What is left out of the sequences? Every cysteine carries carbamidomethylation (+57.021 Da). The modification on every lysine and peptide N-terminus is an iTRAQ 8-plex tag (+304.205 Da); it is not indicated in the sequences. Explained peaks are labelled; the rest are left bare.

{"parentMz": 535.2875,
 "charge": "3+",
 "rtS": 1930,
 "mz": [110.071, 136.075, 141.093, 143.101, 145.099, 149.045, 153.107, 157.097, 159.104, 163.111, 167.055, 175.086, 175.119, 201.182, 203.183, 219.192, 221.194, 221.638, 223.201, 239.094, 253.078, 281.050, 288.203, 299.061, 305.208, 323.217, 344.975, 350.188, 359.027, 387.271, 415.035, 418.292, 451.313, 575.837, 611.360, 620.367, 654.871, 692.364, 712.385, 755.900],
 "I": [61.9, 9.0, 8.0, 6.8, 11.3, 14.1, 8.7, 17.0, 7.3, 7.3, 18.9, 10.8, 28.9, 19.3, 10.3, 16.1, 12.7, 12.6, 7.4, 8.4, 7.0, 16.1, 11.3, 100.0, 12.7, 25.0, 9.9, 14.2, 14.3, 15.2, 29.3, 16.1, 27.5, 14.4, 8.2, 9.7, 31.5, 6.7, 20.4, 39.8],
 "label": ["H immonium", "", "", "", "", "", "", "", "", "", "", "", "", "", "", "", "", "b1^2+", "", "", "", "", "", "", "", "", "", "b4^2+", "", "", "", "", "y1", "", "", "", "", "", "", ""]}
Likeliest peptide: HAADFCFK
P(correct): 0.90
Molecular formula: C59[13C]14H110N18[15N]2O18S
Theoretical neutral mass: 1602.8438 Da
Bonds covered: 3 of 7
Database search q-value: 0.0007
Order not fixed by the main ion series: A2-D4, F5-F7

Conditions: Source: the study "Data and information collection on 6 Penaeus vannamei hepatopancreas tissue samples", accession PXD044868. organism=Penaeus vannamei. The sample: material: hepatopancreas; treatment: white spot syndrome virus infection; time: 12 h post infection. Enzymatic digestion was performed using trypsin. Measured on Q Exactive HF.